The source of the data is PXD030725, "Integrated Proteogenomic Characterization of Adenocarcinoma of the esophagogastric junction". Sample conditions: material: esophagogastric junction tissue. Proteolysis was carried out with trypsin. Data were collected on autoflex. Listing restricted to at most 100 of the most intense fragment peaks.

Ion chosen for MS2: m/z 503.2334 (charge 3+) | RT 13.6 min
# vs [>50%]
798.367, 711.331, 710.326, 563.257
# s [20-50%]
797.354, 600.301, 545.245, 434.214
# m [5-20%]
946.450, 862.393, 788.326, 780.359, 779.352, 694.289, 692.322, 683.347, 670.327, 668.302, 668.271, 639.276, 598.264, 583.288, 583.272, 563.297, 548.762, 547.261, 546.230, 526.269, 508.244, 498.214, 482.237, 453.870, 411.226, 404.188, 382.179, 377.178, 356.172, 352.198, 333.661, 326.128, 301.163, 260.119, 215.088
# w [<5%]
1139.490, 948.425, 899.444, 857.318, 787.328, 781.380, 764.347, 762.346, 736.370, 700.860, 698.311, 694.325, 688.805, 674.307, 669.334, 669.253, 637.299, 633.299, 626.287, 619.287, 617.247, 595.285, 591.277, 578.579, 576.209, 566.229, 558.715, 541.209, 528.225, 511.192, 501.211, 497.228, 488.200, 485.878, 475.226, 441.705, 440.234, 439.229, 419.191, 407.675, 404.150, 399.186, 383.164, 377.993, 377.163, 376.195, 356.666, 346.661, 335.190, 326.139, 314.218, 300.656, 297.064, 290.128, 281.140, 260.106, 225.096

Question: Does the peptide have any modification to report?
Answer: None.

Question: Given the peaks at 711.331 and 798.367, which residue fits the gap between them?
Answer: The separation is 87.036, consistent with serine (S) at residue mass 87.032.

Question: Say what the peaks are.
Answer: 434.214 y(3) | 563.257 y(4) | 710.326 y(5) | 797.354 y(6) | 399.186 y(6)^2 | 352.198 b(3) | 439.229 b(4) | 526.269 b(5) | 583.288 b(6) | 711.331 b(7) | 356.172 b(7)^2 | 798.367 b(8) | 545.245 y(4)-H2O | 546.230 y(4)-NH3 | 692.322 y(5)-H2O | 346.661 y(5)-H2O^2 | 779.352 y(6)-H2O | 1139.490 y(10)-NH3 | 688.805 y(12)-H2O^2 | 508.244 b(5)-H2O | 694.325 b(7)-NH3 | 780.359 b(8)-H2O | 683.347 a(7) | 497.228 parent-H2O^3 | 225.096 internal HS | 260.106 internal QM

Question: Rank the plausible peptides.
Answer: ITHSSGQSFEQMR
Reliability: 99%

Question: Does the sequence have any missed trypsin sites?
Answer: None.

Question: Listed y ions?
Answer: y3, y4, y5 and y6.

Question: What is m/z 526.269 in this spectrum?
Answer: Assignment for m/z 526.269: b(5), i.e. the first 5 residues (ITHSS), charge 1+.